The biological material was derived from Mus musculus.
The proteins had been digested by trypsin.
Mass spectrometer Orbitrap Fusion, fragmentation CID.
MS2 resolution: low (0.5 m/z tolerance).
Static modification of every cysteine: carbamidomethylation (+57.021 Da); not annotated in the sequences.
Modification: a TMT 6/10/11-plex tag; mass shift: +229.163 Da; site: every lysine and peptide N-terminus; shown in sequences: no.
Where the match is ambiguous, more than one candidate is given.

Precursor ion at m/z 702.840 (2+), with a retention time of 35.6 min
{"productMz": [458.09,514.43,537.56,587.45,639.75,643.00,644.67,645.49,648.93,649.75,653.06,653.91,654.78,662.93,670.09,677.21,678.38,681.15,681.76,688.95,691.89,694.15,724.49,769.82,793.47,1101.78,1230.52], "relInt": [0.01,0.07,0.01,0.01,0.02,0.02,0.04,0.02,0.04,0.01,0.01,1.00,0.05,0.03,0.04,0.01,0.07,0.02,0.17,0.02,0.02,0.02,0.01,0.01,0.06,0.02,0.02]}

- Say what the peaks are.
  y4 = 514.43, y5 = 681.76, b4 = 724.49, b8 = 1230.52, b5-H3PO4 = 793.47, prec-H3PO4²⁺ = 653.91, prec-H2O²⁺ = 694.15

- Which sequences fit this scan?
  VEEHS[Phospho]PLER
How sure: 99%

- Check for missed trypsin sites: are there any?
  No.